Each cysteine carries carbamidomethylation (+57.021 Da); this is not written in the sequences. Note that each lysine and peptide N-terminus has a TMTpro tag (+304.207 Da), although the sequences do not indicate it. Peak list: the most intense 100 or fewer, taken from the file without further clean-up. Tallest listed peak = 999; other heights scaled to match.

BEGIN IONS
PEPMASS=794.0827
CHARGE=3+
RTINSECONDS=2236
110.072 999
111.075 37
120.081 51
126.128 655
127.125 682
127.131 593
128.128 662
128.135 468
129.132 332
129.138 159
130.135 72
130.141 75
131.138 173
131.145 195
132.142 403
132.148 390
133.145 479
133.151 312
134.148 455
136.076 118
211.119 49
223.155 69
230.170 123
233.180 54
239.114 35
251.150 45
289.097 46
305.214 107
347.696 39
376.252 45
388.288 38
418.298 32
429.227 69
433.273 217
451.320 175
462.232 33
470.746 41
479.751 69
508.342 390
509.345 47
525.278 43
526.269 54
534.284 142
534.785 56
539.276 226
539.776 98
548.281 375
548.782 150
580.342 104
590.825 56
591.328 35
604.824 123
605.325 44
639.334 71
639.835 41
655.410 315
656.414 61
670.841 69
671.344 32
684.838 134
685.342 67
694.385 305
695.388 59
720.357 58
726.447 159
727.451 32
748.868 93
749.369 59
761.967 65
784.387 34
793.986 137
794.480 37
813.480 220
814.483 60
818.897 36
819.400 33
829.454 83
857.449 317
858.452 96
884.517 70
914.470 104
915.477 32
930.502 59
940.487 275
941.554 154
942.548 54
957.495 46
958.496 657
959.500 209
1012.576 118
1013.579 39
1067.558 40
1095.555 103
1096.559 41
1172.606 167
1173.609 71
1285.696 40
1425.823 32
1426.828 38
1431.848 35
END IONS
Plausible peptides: {"QFNYTHICAGASAFGK": "confident, 99%"}
PTMs: only the fixed ones
Precursor mass error: -1.2 ppm
Matched intensity: 88%
Bonds covered: 15 of 15
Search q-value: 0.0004
Source protein: Electron transfer flavoprotein subunit alpha, mitochondrial (ETFA, P13804)
Residues: 102-117
Protein's organism: Homo sapiens
What each peak is: 110.07 = immonium H | 127.13 = reporter ion | 128.13 = reporter ion | 958.50 = b5+ | 126.13 = reporter ion | 127.13 = reporter ion | 133.15 = reporter ion | 128.14 = reporter ion | 134.15 = reporter ion | 132.14 = reporter ion | 508.34 = y2+ | 132.15 = reporter ion | 548.28 = b6++ | 129.13 = reporter ion | 857.45 = b4+ | 655.41 = y3+ | 133.15 = reporter ion | 694.39 = b3+ | 940.49 = b5-H2O+ | 539.28 = b6-H2O++ | 813.48 = y5+ | 433.27 = b1+ | 959.50 = b5+ isotope | 131.15 = reporter ion | 451.32 = y1+ | 131.14 = reporter ion | 1172.61 = y9+ | 726.45 = y4+ | 129.14 = reporter ion | 548.78 = b6++ isotope | 684.84 = b8++ | 604.82 = b7++ | 136.08 = immonium Y | 1012.58 = y8+ | 305.21 = cleaved tag | 580.34 = b2+ | 1095.56 = b6+ | 539.78 = b6-H2O++ isotope | 858.45 = b4+ isotope | 748.87 = b10++ | 829.45 = a4+ | 130.14 = reporter ion | 130.14 = reporter ion | 1173.61 = y9+ isotope | 884.52 = y6+ | 223.16 = internal HI-CO | 685.34 = b8++ isotope | 656.41 = y3+ isotope | 814.48 = y5+ isotope | 695.39 = b3+ isotope | 930.50 = a5+ | 749.37 = b10++ isotope | 720.36 = b9++ | 120.08 = immonium F | 211.12 = internal TH-CO | 509.35 = y2+ isotope | 289.10 = internal CAG | 251.15 = internal HI | 605.33 = b7++ isotope | 1096.56 = b6+ isotope | 1067.56 = a6+ | 1285.70 = y10+ | 1013.58 = y8+ isotope | 111.08 = immonium H isotope | 818.90 = b12-H2O++ | 239.11 = internal TH | 784.39 = b11++ | 819.40 = b12-H2O++ isotope | 727.45 = y4+ isotope

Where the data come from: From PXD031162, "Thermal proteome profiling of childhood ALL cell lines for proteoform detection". Sample origin: Homo sapiens. Recorded for this sample: material: cells; health: childhood B cell precursor acute lymphoblastic leukemia; extract: soluble protein after heat treatment; fraction: 56. Protease used: trypsin. Mass spectrometer Q Exactive HF, fragmentation HCD.